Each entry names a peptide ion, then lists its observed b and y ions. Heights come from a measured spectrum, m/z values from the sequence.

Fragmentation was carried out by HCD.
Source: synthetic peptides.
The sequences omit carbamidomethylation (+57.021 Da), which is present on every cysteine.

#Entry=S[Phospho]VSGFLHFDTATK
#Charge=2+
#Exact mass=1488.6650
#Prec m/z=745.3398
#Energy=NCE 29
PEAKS
147.11=220 "y1"
248.16=320 "y2"
267.07=70 "b2"
319.20=100 "y3"
354.11=50 "b3"
410.20=60 "y7(2+)"
411.13=30 "b4"
420.25=390 "y4"
466.75=70 "y8(2+)"
535.27=150 "y5"
540.28=100 "y9(2+)"
558.20=40 "b5"
568.79=380 "y10(2+)"
612.31=999 "y11(2+)"
661.84=210 "y12(2+)"
682.34=480 "y6"
808.34=50 "b7"
819.40=689 "y7"
932.48=450 "y8"
955.41=20 "b8"
1070.43=50 "b9"
1079.55=120 "y9"
1136.57=240 "y10"
1223.61=190 "y11"
1242.52=40 "b11"

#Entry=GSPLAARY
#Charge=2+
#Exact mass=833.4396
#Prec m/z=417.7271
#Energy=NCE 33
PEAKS
145.06=60 "b2"
182.08=40 "y1"
242.11=20 "b3"
327.19=20 "b7(2+)"
338.18=20 "y2"
345.70=390 "y6(2+)"
409.22=140 "y3"
480.26=999 "y4"
593.34=779 "y5"
690.39=300 "y6"

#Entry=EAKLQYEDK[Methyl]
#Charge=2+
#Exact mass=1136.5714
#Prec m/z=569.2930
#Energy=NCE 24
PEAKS
161.13=240 "y1"
201.09=20 "b2"
276.16=589 "y2"
329.18=110 "b3"
405.20=100 "y3"
442.27=210 "b4"
469.25=999 "y7(2+)"
504.77=869 "y8(2+)"
568.26=430 "y4"
570.32=90 "b5"
696.32=629 "y5"
733.39=30 "b6"
809.40=869 "y6"
862.43=180 "b7"
937.50=160 "y7"
977.46=160 "b8"

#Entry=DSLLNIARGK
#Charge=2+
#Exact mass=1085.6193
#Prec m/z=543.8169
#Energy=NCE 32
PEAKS
147.11=20 "y1"
203.07=160 "b2"
204.13=30 "y2"
316.15=320 "b3"
329.70=20 "y6(2+)"
360.24=60 "y3"
386.25=140 "y7(2+)"
429.23=60 "b4"
431.27=290 "y4"
442.79=140 "y8(2+)"
486.30=110 "y9(2+)"
543.28=40 "b5"
544.36=240 "y5"
656.36=20 "b6"
658.40=999 "y6"
771.48=619 "y7"
883.50=30 "b8"
884.57=80 "y8"

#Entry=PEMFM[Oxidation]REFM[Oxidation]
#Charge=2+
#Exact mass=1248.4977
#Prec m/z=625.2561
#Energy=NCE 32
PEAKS
166.05=250 "y1"
227.10=999 "b2"
313.12=100 "y2"
358.14=180 "b3"
469.20=90 "b7(2+)"
505.21=30 "b4"
512.21=20 "y7(2+)"
542.73=70 "b8(2+)"
598.27=100 "y4"
745.30=130 "y5"
892.37=280 "y6"
937.39=60 "b7"
1023.41=330 "y7"
1084.46=40 "b8"
1152.45=190 "y8"

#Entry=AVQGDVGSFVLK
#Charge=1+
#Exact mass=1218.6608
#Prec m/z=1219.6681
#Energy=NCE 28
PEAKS
359.27=100 "y3"
471.22=230 "b5"
506.33=380 "y4"
570.29=320 "b6"
593.37=350 "y5"
627.31=150 "b7"
650.39=929 "y6"
714.34=230 "b8"
749.46=999 "y7"
861.41=569 "b9"
864.48=170 "y8"
921.50=549 "y9"
960.48=899 "b10"
1049.56=380 "y10"
1073.56=390 "b11"

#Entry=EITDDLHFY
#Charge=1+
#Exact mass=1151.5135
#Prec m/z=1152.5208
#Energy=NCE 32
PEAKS
243.13=40 "b2"
329.15=130 "y2"
344.18=40 "b3"
459.21=70 "b4"
466.21=999 "y3"
574.24=549 "b5"
579.29=140 "y4"
687.32=220 "b6"
694.32=90 "y5"
809.35=70 "y6"
824.38=839 "b7"
910.39=40 "y7"
971.45=370 "b8"

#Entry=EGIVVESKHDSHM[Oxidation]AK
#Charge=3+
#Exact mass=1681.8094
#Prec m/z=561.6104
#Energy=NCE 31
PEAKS
147.11=30 "y1"
187.07=140 "b2"
218.15=30 "y2"
295.14=10 "y5(2+)"
300.16=130 "b3"
352.66=20 "y6(2+)"
365.19=40 "y3"
399.22=20 "b4"
421.18=70 "y7(2+)"
485.23=30 "y8(2+)"
502.24=30 "y4"
528.75=240 "y9(2+)"
589.28=80 "y5"
593.27=559 "y10(2+)"
642.80=999 "y11(2+)"
692.34=679 "y12(2+)"
704.30=90 "y6"
748.88=80 "y13(2+)"
768.86=30 "b14(2+)"
777.39=110 "y14(2+)"
841.36=140 "y7"
969.46=10 "y8"
1056.49=20 "y9"

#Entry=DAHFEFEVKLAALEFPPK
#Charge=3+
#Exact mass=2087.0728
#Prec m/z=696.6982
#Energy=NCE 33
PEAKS
147.11=70 "y1"
187.07=30 "b2"
244.17=260 "y2"
324.13=360 "b3"
341.22=999 "y3"
471.20=140 "b4"
488.29=230 "y4"
557.34=70 "y10(2+)"
600.24=180 "b5"
606.87=30 "y11(2+)"
608.80=70 "b10(2+)"
617.33=80 "y5"
644.32=60 "b11(2+)"
679.84=30 "b12(2+)"
730.41=100 "y6"
736.38=10 "b13(2+)"
744.93=30 "y13(2+)"
747.31=170 "b6"
800.90=50 "b14(2+)"
801.45=230 "y7"
809.45=40 "y14(2+)"
872.49=440 "y8"
876.35=430 "b7"
882.98=110 "y15(2+)"
951.51=30 "y16(2+)"
975.42=350 "b8"
985.57=320 "y9"
1103.52=40 "b9"
1113.67=60 "y10"